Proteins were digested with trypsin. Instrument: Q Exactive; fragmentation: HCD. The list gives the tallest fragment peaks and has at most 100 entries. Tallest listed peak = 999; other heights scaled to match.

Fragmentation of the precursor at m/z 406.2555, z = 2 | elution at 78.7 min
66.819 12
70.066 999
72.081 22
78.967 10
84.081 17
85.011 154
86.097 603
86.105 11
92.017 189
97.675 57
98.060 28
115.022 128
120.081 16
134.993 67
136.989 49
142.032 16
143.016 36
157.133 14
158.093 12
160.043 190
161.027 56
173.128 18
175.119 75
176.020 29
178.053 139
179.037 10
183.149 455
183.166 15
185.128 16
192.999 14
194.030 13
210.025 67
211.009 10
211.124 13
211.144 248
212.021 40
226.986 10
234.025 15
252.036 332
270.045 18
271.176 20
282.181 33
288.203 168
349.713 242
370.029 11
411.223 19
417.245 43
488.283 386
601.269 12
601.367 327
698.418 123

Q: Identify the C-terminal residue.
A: Arginine, written R.

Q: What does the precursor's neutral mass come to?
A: Evaluating 2 × (m/z − 1.00728) gives 810.496 Da.

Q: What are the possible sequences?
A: LPLAELR (prob. 0.99)

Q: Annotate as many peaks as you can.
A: 70.066 -> Imm-P | 86.097 -> Imm-L/I | 157.133 -> int(LA-CO) | 158.093 -> y1-NH3 | 175.119 -> y1 | 183.149 -> a2 | 185.128 -> int(LA) | 211.144 -> b2 | 271.176 -> y2-NH3 | 282.181 -> int(PLA) | 288.203 -> y2 | 349.713 -> y6++ | 411.223 -> int(PLAE) | 417.245 -> y3 | 488.283 -> y4 | 601.367 -> y5 | 698.418 -> y6

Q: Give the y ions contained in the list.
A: y1, y2, y3, y4, y5 and y6.

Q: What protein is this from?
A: DUF4139 domain-containing protein (LtaPh_2922300, A0A640KLL7, Leishmania tarentolae), residues 429 to 435; the same sequence is also encoded elsewhere (other genes: 1).

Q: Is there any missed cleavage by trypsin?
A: No, none.